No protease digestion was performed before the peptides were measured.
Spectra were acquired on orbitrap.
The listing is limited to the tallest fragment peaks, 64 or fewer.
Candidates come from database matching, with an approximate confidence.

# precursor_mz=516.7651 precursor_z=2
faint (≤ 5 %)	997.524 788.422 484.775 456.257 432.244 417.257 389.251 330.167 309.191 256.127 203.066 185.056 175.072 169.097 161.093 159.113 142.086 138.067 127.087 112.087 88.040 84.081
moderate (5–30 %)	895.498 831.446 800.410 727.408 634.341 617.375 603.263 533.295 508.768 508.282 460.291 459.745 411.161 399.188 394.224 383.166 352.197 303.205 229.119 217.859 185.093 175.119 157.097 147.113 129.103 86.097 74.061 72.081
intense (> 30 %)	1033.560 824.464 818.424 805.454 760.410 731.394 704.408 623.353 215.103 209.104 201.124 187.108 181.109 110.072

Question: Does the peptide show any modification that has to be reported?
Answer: Modifications to report: none.

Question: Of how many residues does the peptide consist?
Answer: Peptide length = 10 residues.

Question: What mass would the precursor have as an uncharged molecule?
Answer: Subtract 1.00728 from the m/z and multiply the result by 2: 1031.516 Da.

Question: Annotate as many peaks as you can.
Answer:
147.113  y1+ +K
303.205  y3+ +GV
432.244  y4+ +E
533.295  y5+ +T
634.341  y6+ +T
731.394  y7+ +P
818.424  y8+ +S
215.103  b2+ +DV
399.188  b4+ +SP
129.103  y1-H2O+
800.410  y8-H2O+
88.040  a1+
187.108  a2+
72.081  Imm-V
74.061  Imm-T
84.081  Imm-K-NH3

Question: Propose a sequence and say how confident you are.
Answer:
* DVSPTTEGVK - 99%
Looks chimeric with: DSAHYALTR, 2+, precursor 517.26. Ions: y1+ 175.119, b2+ 203.066, y3+ 389.251, b4+ 411.161, y4+ 460.291, y5+ 623.353, y6+ 760.410, y7+ 831.446